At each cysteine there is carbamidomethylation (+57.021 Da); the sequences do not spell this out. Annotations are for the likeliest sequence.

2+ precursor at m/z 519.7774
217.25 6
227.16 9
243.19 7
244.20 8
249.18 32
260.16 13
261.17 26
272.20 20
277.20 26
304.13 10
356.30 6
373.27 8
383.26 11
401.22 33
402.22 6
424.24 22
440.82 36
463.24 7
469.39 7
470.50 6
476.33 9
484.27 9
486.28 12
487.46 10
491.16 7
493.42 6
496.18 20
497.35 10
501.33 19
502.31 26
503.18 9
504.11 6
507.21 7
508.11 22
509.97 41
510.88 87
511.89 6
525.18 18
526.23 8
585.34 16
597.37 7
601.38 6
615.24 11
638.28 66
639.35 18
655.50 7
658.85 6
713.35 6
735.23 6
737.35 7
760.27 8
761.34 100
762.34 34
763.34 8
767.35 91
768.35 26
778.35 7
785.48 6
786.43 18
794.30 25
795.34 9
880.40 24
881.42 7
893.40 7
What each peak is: 261.17 [y2 +NK], 424.24 [y3 +Y], 525.18 [y4 +T], 638.28 [y5 +I], 767.35 [y6 +E], 880.40 [y7 +L], 440.82 [y7^2], 469.39 [y8^2 +G], 272.20 [b3 +TGL], 401.22 [b4 +E], 615.24 [b6 +IT], 778.35 [b7 +Y], 243.19 [y2-H2O], 507.21 [y4-H2O], 383.26 [b4-H2O], 496.18 [b5-H2O], 597.37 [b6-H2O], 373.27 [a4], 486.28 [a5], 510.88 [p-H2O^2], 402.22 [b4+i], 526.23 [y4+i], 639.35 [y5+i], 768.35 [y6+i], 881.42 [y7+i]
Candidates, best first: {"TGLEITYNK": "99%"}
Explained intensity: 51% | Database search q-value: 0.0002 | Precursor neutral mass: 1037.540 Da | Order not shown by the fragments: N8-K9

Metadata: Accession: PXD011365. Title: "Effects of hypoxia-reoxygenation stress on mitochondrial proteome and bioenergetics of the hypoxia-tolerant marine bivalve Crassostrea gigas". The sample material stems from Magallana gigas. Experimental condition: material: gill mitochondria; extract: phosphoprotein-enriched mitochondrial proteins. Proteolysis: trypsin. Fragments were measured at unit resolution, so match them within 0.5 m/z.